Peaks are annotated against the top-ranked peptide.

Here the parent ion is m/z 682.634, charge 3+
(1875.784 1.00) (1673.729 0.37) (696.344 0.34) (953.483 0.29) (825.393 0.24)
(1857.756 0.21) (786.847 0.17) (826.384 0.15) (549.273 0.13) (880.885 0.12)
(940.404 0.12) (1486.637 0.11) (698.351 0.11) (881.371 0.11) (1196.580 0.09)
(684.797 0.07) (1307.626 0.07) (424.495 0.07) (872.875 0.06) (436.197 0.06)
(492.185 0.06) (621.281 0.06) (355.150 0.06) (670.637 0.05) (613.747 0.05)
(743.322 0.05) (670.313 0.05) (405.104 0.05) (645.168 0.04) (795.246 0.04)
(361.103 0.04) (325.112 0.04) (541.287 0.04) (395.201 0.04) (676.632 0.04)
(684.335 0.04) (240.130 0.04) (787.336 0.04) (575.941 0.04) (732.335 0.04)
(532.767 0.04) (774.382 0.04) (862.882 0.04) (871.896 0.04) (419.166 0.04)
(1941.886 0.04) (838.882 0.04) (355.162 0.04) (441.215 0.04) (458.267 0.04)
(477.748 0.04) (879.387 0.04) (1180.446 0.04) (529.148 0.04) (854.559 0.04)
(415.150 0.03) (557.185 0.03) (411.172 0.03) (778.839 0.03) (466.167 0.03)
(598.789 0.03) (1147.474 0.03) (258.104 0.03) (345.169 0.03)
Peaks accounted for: 436.197 -> y3+ +C(cam)TR | 549.273 -> y4+ +I | 696.344 -> y5+ +F | 825.393 -> y6+ +E | 953.483 -> y7+ +K | 541.287 -> y8++ +Q | 1196.580 -> y9+ +D | 598.789 -> y9++ | 743.322 -> y11++ +C(cam)E | 786.847 -> y12++ +S | 1673.729 -> y13+ +T | 880.885 -> y14++ +S | 1875.784 -> y15+ +D | 419.166 -> y3-NH3+ | 532.767 -> y8-NH3++ | 1307.626 -> y10-H2O+ | 1857.756 -> y15-H2O+ | 355.162 -> b4-H2O+ | 676.632 -> p-H2O+++ | 405.104 -> internal C(cam)ED
Interpretation: GIDSTSC(cam)EDQKEFIC(cam)TR, 99%
Modified residues: carbamidomethylation on C7 and carbamidomethylation on C15
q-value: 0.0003
Protein: C-type lectin domain family 2, member m (Clec2m, Q8C634)
Taxon: Mus musculus
Measured neutral mass: 2044.880 Da

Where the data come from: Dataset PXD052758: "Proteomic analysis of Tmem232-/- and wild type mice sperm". Sample source (organism): Mus musculus. The sample: material: sperm from caudal epididymis; time: 8 weeks old; multiplexed genotypes: Tmem232 knockout and wild type. The protease here was trypsin. The instrument in this experiment was timsTOF Pro. Multiply charged fragments may be listed at their singly charged m/z, since the data were charge-deconvoluted.